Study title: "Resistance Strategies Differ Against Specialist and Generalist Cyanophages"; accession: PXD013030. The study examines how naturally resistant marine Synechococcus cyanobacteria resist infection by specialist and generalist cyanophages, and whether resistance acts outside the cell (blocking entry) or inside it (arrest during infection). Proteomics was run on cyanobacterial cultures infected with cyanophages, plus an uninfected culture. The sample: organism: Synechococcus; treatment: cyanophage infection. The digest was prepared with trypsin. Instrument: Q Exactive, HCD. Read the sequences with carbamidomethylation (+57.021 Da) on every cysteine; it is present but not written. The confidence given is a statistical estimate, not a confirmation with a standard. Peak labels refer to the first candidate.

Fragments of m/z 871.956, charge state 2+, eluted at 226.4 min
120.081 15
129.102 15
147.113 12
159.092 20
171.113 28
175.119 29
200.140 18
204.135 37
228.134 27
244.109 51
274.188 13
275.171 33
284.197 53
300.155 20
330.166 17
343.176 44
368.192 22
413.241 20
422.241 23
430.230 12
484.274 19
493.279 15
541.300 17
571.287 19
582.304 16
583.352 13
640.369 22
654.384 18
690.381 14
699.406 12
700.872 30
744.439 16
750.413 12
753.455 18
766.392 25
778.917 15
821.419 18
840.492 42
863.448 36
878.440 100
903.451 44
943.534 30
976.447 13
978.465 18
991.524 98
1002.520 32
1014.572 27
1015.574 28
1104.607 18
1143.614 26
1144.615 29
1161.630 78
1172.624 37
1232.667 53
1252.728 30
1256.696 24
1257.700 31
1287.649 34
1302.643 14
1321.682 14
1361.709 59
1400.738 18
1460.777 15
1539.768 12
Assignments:
m/z 147.11: y1+
m/z 204.14: y2+
m/z 275.17: y3+
m/z 422.24: y4+
m/z 493.28: y5+
m/z 766.39: y7+
m/z 903.45: y8+
m/z 1002.52: y9+
m/z 1172.62: y11+
m/z 1287.65: y12+
m/z 1400.74: y13+
m/z 700.87: y13++
m/z 750.41: y14++
m/z 778.92: y15++
m/z 244.11: b2+
m/z 343.18: b3+
m/z 571.29: b5+
m/z 1321.68: b12+
m/z 1539.77: b14+
m/z 129.10: y1-H2O+
m/z 863.45: precursor-NH3++
m/z 120.08: Imm-F
m/z 159.09: Imm-W
Peptide candidates:
1. WGVLDGLVHCLAFAGK (confidence 99%)
Modified residues: only the fixed ones
Formula: C81H123N21O20S
Calculated mass: 1741.8974 Da
Intensity explained: 34%
Backbone bonds with an ion: 13 of 15
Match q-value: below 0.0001
Neutral mass: 1741.897 Da
Residues the ladder does not order: G6-L7, C10-L11
Apparently also in the isolation window: VALVEAGIIGMTVSEVR, charge 2, m/z 872.49; its peaks: b2+ 171.11, y1+ 175.12, y2+ 274.19, b3+ 284.20, b7+ 640.37, y6+ 690.38, b8+ 753.46, y7+ 821.42, y8+ 878.44, y9+ 991.52, y10+ 1104.61, y11+ 1161.63, y12+ 1232.67, y13+ 1361.71, y14+ 1460.78